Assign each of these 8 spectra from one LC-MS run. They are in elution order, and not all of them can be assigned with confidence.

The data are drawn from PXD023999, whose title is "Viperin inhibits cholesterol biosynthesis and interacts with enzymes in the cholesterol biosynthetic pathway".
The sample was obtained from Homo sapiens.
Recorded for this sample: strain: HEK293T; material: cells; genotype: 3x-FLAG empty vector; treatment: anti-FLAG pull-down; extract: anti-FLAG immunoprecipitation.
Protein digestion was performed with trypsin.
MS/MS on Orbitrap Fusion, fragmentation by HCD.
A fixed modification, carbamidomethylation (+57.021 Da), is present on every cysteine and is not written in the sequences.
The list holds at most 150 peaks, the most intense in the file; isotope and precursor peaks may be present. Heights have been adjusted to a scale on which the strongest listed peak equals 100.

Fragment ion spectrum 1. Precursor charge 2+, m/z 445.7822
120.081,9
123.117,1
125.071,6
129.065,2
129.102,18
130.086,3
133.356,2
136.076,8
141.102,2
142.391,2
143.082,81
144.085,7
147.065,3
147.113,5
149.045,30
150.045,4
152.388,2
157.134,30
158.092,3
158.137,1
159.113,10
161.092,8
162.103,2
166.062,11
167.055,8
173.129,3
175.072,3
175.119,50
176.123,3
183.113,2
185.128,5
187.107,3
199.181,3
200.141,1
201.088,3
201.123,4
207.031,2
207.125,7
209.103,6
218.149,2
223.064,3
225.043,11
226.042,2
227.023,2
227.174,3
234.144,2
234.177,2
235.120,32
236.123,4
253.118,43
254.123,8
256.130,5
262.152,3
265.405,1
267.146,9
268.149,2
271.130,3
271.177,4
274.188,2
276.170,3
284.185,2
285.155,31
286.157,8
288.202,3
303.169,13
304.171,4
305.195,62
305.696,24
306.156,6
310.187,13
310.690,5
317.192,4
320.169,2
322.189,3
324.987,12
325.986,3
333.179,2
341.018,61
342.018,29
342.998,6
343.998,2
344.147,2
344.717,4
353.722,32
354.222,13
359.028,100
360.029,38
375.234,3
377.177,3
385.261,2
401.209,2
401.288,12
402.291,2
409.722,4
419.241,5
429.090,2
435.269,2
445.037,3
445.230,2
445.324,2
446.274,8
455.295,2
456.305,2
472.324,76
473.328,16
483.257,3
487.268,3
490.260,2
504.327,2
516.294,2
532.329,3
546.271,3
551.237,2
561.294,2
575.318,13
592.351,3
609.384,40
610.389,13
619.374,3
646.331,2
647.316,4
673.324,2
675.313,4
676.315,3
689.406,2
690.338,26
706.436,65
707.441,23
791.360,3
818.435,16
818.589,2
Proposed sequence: no confident match

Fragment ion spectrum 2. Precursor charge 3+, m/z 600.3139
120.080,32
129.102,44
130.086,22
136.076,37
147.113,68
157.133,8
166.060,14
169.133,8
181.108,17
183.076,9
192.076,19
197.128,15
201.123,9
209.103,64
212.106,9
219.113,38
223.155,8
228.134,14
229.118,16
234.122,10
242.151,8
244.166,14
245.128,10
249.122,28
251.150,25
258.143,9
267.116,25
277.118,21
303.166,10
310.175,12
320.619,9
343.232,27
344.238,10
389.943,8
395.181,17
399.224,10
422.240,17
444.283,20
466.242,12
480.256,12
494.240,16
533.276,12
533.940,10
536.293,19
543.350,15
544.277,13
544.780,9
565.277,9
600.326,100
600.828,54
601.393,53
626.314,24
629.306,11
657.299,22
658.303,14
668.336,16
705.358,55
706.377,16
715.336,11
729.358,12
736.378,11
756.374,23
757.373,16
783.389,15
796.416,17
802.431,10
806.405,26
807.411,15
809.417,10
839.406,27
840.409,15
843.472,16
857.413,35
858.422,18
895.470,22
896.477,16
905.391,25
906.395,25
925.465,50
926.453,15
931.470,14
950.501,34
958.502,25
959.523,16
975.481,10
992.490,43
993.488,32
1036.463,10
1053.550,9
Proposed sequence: not identified

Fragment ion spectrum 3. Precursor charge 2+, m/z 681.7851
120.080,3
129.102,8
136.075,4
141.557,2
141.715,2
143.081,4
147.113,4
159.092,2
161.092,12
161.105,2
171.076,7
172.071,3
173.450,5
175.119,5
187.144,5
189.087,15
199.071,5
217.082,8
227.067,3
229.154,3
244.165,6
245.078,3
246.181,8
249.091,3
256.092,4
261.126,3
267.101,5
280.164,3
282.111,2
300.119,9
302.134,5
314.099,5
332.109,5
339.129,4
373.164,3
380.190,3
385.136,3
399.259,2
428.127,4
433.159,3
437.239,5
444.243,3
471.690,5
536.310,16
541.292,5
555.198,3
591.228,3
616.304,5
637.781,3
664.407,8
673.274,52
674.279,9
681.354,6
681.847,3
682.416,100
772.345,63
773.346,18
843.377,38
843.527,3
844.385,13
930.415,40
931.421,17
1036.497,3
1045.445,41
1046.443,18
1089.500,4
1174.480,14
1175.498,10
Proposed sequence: unknown

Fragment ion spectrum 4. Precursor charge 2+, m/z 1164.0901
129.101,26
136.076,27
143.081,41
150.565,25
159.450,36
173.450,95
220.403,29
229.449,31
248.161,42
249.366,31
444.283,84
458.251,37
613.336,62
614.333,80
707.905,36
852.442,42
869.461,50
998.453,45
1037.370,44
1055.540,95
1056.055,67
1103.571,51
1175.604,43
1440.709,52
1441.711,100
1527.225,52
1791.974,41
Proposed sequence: no peptide assigned

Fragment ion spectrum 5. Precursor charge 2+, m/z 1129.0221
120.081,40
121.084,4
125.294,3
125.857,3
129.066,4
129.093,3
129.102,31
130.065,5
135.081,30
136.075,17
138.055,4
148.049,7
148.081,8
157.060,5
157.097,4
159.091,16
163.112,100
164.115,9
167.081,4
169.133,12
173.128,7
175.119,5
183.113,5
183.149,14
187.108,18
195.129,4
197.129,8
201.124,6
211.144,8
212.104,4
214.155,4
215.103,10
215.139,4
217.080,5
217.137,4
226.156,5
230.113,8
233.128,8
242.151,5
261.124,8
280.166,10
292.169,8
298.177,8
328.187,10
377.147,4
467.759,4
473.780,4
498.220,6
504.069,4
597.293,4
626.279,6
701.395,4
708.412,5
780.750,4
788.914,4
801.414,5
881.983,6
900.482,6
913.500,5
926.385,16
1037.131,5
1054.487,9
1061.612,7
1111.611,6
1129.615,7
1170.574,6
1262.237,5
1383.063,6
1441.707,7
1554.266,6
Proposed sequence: no reliable match

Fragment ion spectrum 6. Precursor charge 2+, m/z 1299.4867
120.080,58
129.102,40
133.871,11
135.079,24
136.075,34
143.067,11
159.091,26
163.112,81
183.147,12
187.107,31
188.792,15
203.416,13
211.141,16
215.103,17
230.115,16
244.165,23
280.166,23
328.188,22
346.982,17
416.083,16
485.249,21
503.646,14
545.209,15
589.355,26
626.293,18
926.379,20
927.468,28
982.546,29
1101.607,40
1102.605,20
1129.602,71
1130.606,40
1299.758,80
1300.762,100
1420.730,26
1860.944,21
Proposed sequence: no peptide assigned

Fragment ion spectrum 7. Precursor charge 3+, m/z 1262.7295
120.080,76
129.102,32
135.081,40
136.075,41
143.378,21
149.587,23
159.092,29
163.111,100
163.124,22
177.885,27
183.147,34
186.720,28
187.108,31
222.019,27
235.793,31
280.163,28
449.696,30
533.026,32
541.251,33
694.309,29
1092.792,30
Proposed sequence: no reliable match

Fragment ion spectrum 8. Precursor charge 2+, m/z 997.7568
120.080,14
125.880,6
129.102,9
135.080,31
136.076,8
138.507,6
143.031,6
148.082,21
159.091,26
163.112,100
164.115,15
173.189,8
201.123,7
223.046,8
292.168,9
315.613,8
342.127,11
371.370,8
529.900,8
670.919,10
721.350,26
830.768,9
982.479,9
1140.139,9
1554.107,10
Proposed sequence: no confident match